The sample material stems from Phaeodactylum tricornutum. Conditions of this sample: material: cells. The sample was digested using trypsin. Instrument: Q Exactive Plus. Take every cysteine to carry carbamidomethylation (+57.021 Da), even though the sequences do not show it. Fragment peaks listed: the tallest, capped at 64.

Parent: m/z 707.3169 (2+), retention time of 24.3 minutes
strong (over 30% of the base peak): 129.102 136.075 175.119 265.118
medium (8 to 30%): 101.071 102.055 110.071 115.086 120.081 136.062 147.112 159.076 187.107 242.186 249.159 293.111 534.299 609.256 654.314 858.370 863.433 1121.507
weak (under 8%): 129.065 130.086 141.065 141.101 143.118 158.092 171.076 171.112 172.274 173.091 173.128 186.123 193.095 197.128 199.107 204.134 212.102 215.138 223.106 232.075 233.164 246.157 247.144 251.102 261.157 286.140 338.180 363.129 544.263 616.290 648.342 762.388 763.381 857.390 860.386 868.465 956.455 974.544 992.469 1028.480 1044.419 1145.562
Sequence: YEEETNNPVYR
P(correct): 99%
Calculated mass: 1412.6208 Da | Matched intensity: 39% | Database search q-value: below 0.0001 | Species: Phaeodactylum tricornutum
Annotation: 175.12 (y1 +R); 338.18 (y2 +Y); 534.30 (y4 +PV); 648.34 (y5 +N); 762.39 (y6 +N); 863.43 (y7 +T); 992.47 (y8 +E); 1121.51 (y9 +E); 293.11 (b2 +YE); 158.09 (y1-NH3); 265.12 (a2); 102.06 (imm. E); 136.08 (imm. Y)